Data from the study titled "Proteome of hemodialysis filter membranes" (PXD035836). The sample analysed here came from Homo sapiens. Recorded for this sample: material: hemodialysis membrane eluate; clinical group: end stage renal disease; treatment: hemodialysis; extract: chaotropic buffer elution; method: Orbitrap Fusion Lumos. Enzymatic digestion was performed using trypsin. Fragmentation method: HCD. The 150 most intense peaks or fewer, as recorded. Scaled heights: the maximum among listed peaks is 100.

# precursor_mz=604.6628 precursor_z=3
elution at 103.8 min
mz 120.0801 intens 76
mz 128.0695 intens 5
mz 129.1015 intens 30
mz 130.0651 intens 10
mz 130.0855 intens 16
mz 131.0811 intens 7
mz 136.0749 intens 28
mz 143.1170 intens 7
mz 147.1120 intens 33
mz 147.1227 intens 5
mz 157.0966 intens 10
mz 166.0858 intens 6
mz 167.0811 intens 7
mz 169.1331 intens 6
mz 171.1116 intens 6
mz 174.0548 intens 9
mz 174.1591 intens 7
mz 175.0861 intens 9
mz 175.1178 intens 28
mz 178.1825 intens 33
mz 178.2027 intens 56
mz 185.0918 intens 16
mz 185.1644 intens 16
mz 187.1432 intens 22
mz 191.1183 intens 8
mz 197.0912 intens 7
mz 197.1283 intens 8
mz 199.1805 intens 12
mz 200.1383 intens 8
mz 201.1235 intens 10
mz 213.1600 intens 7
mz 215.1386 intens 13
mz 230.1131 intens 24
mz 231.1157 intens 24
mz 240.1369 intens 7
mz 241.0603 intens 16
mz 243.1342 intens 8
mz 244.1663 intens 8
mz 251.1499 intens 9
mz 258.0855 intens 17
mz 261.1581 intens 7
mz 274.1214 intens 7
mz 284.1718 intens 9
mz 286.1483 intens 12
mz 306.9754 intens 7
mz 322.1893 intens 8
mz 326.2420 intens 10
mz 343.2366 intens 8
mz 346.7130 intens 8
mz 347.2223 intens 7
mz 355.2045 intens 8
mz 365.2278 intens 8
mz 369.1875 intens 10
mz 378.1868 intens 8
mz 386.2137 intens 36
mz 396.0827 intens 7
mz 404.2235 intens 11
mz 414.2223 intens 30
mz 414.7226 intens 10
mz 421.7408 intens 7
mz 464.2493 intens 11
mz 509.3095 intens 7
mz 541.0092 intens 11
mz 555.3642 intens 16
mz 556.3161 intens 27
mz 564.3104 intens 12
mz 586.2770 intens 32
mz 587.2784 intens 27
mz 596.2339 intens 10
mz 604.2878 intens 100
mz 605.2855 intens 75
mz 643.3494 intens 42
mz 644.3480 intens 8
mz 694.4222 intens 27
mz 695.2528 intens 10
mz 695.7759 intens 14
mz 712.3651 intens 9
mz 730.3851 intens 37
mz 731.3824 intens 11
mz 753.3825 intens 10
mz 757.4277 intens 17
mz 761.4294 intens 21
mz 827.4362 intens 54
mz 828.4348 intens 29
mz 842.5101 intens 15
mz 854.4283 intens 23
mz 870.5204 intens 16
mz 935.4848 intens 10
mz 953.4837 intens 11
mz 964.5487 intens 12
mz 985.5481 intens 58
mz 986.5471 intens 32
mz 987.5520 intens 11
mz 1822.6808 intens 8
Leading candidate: SGFPR(+28.03)ALIDPSSGLPNR
Conf.: leaning, 80%
Precursor neutral mass: 1810.967 Da
Fragment ions: 120.0801: F immonium | 175.1178: y_1 | 274.1214: b_3-H2O | 369.1875: y_3-NH3 | 386.2137: y_3 | 414.2223: y_8 2+ | 414.7226: y_8 2+ M+1 | 556.3161: y_5 | 643.3494: y_6 | 644.3480: y_6 M+1 | 694.4222: PR(+28.03)ALID internal | 712.3651: y_7-H2O | 730.3851: y_7 | 731.3824: y_7 M+1 | 757.4277: b_7 | 827.4362: y_8 | 828.4348: y_8 M+1 | 870.5204: b_8 | 985.5481: b_9 | 986.5471: b_9 M+1 | 987.5520: b_9 M+2